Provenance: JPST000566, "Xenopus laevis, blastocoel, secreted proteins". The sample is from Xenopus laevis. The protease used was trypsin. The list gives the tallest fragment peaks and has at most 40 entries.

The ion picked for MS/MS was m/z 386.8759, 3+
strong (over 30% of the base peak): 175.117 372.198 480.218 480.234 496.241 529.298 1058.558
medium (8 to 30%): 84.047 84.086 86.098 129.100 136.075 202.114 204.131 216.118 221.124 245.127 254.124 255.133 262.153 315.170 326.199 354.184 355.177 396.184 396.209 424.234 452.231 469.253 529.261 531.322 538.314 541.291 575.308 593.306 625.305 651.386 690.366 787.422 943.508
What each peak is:
  86.10 imm L/I
  175.12 y1
  245.13 y2-NH3
  262.15 y2
  354.18 b3-H2O
  355.18 b3-NH3
  372.20 b3
  452.23 b4-NH3
  469.25 b4
  480.22 y4
  529.30 y9++
  575.31 y5-H2O
  593.31 y5
  690.37 y6
  787.42 y7
  943.51 y8
Top candidate: TNRPPLSMSR
Confidence: almost certain, 99%
Modifications: none | Monoisotopic mass: 1157.5975 Da | Error: +7.2 ppm | Bonds covered: 8 of 9 | Observed mass: 1157.606 Da